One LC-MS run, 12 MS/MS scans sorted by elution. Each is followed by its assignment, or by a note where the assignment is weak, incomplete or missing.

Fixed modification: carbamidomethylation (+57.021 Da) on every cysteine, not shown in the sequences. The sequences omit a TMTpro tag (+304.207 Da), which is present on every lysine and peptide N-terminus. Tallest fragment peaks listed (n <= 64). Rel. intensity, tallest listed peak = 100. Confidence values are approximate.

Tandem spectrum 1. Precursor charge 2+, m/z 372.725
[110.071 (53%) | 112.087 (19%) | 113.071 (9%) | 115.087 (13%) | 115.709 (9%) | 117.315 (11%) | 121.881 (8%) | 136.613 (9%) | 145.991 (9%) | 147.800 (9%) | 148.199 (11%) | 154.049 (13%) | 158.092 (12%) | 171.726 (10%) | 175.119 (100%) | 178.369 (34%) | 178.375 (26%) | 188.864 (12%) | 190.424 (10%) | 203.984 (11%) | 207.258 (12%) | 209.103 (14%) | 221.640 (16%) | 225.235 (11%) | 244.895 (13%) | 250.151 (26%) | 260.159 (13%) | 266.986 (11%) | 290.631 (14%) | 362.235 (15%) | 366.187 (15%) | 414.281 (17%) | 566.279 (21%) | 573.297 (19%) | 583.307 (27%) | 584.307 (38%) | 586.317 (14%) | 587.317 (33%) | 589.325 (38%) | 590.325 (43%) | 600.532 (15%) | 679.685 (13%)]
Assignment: unknown
Observed mass: 743.435 Da

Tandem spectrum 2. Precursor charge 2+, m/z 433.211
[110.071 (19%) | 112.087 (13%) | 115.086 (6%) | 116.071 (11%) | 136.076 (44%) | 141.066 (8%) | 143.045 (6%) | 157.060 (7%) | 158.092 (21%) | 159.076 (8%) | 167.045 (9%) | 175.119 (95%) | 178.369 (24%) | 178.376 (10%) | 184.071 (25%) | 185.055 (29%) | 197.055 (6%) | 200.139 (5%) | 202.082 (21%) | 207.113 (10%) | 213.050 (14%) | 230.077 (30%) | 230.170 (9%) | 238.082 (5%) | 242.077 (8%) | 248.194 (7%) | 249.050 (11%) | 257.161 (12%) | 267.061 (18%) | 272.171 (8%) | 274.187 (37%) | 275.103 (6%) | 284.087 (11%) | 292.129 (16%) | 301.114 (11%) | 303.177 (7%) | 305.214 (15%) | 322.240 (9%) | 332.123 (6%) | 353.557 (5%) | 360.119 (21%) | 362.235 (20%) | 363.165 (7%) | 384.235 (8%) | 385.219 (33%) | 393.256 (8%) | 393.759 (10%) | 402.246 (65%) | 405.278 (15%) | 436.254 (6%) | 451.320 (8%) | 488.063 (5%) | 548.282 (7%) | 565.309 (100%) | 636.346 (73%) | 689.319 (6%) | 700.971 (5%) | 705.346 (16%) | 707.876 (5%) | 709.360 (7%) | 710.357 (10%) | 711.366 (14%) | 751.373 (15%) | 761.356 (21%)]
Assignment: none found
Observed mass: 864.407 Da

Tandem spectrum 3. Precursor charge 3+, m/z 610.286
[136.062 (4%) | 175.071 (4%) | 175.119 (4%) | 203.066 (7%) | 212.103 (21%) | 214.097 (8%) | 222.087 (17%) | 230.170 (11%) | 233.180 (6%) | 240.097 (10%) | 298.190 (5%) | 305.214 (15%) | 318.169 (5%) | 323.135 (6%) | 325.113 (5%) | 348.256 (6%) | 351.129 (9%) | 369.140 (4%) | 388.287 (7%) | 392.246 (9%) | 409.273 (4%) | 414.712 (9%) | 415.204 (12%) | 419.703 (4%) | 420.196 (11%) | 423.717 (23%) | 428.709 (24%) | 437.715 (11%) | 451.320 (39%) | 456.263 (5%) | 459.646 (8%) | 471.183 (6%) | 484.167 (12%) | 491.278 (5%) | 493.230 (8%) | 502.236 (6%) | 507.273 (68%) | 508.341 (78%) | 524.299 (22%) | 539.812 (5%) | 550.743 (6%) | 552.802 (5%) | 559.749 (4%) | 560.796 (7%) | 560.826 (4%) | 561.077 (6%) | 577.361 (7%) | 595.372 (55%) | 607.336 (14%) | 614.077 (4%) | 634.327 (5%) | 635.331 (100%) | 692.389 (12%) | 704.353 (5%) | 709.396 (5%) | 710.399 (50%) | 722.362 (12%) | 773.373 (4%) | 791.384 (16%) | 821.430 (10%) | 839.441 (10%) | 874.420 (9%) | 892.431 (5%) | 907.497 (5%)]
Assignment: SDQSS[Phospho]TEDSGK [highly likely]
PTMs: phosphorylation on S5
Matched intensity: 59%
Observed mass: 1827.836 Da
Peak annotations: 451.320 (y1+); 508.341 (y2+); 595.372 (y3+); 298.190 (y3++); 710.399 (y4+); 839.441 (y5+); 392.246 (b1+); 507.273 (b2+); 635.331 (b3+); 722.362 (b4+); 577.361 (y3-H2O+); 692.389 (y4-H2O+); 821.430 (y5-H2O+); 704.353 (b4-H2O+); 791.384 (b5-H3PO4+); 892.431 (b6-H3PO4+); 607.336 (a3+); 175.071 (int(DS-CO)); 203.066 (int(DS)); 305.214 (whole tag)

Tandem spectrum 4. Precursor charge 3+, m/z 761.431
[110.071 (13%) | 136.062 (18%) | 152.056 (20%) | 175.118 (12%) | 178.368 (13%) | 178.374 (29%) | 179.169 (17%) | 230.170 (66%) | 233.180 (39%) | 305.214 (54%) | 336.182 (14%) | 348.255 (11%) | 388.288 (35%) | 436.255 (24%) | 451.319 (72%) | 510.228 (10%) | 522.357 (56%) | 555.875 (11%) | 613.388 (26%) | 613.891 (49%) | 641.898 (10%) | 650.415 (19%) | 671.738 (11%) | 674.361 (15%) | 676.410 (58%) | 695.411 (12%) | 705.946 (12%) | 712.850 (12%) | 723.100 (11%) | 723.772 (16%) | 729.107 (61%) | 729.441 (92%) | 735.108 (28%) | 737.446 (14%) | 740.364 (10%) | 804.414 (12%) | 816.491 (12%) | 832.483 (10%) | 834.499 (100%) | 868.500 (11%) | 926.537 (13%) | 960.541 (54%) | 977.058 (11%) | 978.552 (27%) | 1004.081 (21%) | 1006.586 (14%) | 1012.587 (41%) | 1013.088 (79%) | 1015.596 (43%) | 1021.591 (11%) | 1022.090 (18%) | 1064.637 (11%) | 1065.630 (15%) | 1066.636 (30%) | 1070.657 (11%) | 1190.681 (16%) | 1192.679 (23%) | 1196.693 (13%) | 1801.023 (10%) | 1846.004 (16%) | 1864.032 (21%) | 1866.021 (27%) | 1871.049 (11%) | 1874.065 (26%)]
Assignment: unidentified
Observed mass: 2281.271 Da

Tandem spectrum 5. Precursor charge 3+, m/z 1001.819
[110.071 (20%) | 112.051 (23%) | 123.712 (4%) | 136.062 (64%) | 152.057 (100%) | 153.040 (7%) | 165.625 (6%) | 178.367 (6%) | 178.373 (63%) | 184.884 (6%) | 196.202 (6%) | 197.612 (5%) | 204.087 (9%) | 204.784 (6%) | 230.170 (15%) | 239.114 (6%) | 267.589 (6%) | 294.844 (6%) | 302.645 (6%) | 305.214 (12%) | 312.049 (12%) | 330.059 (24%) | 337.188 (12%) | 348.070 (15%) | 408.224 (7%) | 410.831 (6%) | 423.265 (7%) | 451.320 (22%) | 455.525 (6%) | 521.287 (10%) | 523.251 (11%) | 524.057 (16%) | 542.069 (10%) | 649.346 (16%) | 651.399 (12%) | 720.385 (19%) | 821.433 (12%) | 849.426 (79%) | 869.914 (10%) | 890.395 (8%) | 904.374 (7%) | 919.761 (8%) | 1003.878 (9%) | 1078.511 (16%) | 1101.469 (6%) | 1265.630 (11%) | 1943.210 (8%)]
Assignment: SEQAEPPAAADTHEAGDQNEAEK [highly likely]
PTMs: only the fixed ones
Matched intensity: 34%
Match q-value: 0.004
Observed mass: 3002.435 Da
Peak annotations: 451.320 (y1+); 651.399 (y3+); 1265.630 (y9+); 521.287 (b2+); 649.346 (b3+); 720.385 (b4+); 849.426 (b5+); 869.914 (b14++); 821.433 (a5+); 337.188 (int(PPAA)); 408.224 (int(PPAAA)); 523.251 (int(PPAAAD)); 110.071 (immonium H); 305.214 (whole tag)

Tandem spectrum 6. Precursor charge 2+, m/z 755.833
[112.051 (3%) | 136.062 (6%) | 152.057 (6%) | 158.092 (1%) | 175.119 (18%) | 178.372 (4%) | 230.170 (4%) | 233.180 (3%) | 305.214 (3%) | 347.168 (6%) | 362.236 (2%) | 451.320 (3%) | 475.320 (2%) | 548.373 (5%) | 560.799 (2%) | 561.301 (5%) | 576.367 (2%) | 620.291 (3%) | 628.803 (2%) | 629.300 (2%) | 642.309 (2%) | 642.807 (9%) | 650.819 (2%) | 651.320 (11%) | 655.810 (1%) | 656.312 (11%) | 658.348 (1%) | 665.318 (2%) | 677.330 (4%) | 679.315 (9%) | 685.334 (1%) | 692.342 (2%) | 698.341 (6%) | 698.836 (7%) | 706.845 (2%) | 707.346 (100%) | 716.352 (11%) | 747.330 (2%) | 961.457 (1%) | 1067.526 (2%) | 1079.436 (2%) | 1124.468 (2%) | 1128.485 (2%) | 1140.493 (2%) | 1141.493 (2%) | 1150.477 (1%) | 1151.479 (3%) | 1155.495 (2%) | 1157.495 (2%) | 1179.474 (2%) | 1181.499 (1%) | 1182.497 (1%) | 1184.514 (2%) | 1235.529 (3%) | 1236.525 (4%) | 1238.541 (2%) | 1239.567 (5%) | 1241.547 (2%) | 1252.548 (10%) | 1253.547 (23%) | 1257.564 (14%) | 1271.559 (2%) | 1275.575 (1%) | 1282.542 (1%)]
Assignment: unidentified
Observed mass: 1509.651 Da

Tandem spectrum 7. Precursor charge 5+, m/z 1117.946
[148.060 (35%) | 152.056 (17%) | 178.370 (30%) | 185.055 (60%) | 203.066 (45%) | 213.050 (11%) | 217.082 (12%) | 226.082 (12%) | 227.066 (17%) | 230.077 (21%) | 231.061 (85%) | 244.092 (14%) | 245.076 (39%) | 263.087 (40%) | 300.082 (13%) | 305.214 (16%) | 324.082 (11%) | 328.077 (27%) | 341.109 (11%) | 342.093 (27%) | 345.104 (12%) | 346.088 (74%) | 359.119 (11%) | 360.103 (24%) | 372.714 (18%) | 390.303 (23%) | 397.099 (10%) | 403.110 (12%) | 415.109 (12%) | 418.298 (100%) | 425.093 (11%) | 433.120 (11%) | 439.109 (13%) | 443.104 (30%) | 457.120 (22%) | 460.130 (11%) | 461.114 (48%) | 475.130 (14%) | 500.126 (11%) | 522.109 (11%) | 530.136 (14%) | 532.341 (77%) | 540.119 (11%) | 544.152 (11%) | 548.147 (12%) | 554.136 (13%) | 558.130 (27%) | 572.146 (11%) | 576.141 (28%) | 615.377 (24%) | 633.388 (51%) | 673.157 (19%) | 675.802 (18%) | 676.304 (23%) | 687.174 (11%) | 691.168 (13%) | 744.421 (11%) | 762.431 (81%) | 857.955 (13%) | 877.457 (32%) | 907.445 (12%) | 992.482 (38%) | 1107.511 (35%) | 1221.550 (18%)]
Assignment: unknown
Observed mass: 5584.694 Da

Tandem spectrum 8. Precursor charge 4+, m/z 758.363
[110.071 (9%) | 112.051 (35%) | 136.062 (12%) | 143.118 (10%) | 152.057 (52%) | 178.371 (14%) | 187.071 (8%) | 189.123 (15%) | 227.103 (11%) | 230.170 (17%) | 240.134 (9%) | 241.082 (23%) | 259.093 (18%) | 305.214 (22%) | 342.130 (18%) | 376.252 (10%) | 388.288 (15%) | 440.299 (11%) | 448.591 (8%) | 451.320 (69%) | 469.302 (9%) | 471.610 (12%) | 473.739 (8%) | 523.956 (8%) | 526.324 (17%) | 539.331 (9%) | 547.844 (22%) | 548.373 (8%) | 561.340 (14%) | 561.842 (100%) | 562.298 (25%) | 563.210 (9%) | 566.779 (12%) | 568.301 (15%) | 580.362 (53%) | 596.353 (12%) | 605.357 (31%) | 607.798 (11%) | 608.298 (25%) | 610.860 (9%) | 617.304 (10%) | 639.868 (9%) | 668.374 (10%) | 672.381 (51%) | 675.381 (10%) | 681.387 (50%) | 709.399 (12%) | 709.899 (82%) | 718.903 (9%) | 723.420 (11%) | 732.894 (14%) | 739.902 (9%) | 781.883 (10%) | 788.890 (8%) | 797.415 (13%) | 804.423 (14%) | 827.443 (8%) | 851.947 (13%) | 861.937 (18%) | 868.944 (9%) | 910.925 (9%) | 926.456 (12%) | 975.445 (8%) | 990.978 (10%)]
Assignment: GEEESEVRGREEEEGWEEEK [highly likely]
PTMs: only the fixed ones
Matched intensity: 15%
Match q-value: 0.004
Protein's organism: Mus musculus
Observed mass: 3029.423 Da
Peak annotations: 451.320 (y1+); 580.362 (y2+); 709.399 (y3+); 781.883 (b11++); 910.925 (b13++); 975.445 (b14++); 305.214 (whole tag)

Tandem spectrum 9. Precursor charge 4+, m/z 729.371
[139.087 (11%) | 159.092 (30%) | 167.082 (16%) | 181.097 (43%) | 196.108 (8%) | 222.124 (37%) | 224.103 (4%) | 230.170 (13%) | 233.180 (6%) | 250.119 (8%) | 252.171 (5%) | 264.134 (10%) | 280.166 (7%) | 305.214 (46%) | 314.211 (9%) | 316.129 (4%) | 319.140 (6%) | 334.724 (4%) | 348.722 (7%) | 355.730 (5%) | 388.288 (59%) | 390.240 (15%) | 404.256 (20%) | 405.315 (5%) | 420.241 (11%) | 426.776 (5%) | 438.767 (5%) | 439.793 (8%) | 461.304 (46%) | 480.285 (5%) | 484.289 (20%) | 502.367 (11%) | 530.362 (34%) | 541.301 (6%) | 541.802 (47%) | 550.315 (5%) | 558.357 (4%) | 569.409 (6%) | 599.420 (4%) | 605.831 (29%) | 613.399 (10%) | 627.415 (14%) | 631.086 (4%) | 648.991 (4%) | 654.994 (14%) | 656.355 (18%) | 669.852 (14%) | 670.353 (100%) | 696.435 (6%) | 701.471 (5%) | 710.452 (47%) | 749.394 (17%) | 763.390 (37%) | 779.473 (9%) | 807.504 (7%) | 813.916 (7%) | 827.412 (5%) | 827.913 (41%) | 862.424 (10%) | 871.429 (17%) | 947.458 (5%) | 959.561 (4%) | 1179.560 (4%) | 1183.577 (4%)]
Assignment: no peptide assigned
Observed mass: 2913.455 Da

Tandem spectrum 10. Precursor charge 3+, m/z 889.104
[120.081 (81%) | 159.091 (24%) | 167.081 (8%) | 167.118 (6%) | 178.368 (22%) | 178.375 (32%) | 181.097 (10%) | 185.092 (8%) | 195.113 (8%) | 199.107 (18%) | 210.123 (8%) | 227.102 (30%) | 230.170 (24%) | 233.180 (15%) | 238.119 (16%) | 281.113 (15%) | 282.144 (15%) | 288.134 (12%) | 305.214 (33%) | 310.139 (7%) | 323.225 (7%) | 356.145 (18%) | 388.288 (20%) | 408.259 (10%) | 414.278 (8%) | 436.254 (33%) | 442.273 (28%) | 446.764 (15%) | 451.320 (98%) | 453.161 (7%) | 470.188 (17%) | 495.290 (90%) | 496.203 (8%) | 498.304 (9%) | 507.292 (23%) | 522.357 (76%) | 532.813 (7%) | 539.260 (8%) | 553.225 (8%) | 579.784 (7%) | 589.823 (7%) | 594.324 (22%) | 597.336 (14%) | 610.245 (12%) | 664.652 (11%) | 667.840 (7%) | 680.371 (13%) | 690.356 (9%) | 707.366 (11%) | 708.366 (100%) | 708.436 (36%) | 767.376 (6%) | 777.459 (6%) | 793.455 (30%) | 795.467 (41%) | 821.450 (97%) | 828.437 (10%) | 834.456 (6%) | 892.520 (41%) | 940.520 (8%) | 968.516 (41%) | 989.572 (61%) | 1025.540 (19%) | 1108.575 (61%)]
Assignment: none found
Observed mass: 2664.290 Da

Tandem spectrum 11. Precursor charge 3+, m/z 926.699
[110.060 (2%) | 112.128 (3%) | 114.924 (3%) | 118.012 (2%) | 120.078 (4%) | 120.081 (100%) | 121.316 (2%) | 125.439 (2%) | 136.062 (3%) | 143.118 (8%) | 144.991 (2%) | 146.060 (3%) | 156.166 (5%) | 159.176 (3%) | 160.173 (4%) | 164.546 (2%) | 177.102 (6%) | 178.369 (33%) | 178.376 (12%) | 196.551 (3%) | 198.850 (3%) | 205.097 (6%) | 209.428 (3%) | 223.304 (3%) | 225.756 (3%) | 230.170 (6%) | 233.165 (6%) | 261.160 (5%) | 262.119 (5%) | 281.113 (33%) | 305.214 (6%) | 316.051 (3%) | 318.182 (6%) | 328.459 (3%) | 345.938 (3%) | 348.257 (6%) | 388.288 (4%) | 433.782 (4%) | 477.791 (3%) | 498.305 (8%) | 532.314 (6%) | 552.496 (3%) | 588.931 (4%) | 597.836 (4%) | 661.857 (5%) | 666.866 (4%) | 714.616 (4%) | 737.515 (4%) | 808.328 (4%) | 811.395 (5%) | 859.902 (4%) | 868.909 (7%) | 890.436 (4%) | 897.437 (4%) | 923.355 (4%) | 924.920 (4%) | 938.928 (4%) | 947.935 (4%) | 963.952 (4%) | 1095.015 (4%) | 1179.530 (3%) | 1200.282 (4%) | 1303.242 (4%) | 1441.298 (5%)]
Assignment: unknown
Observed mass: 2777.075 Da

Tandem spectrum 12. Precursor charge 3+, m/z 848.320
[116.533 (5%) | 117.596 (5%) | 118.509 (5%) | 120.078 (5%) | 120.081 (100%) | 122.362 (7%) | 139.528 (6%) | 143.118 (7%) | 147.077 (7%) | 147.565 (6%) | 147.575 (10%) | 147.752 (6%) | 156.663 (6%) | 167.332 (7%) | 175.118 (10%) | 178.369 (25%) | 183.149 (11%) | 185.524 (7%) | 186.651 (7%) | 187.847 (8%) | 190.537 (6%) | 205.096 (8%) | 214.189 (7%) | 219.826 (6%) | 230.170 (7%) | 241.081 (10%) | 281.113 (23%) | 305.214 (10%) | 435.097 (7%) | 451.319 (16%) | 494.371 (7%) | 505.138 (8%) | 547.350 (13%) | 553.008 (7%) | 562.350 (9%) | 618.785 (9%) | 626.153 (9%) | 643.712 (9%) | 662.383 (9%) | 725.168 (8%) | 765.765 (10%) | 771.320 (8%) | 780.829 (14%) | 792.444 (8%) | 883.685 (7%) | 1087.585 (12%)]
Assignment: no confident match
Observed mass: 2541.938 Da

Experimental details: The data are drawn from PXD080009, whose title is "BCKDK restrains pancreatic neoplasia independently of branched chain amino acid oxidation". The origin of the sample is Mus musculus. Conditions of this sample: material: pancreas tissue; extract: phosphopeptide enrichment (Fe-NTA). Proteolysis was carried out with trypsin. Instrument = Orbitrap Fusion Lumos; fragmentation = HCD.